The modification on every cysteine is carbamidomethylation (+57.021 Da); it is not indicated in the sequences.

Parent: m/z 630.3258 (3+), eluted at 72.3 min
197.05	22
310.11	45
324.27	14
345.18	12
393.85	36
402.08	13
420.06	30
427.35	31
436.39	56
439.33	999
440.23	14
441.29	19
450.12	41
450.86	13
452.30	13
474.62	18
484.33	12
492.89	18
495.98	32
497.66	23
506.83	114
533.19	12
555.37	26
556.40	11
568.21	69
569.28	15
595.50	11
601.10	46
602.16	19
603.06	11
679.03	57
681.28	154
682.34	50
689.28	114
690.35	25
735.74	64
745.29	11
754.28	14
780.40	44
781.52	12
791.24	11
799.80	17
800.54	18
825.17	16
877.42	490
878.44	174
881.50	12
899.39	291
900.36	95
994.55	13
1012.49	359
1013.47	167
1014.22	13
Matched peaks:
439.33 y7++
877.42 y7
1012.49 b8
899.39 b7
878.44 y7 isotope
1013.47 b8 isotope
681.28 y5
506.83 b8++
689.28 b5
900.36 b7 isotope
568.21 y4
735.74 y12++
679.03 y11++
682.34 y5 isotope
601.10 y10++
310.11 y2
780.40 y6
450.12 b7++
393.85 b6++
495.98 y8++
420.06 b3
555.37 b9++
690.35 b5 isotope
569.28 y4 isotope
781.52 y6 isotope
Leading candidate: (+27.99)-M(+15.99)DELRPLIPVLEEYK
Reliability: fairly confident
Mods: formylation on the N-terminus and oxidation on M1 | Theoretical neutral mass: 1887.9652 Da | Share of listed intensity explained: 88% | Neutral mass: 1887.956 Da

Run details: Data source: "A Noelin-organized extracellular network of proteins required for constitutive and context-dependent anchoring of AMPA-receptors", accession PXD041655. Species listed for the study: Mus musculus and Rattus norvegicus. Peptides were produced with trypsin as the protease. The technique used to fragment the peptides was CID. Expect fragment mass errors of up to 0.5 m/z.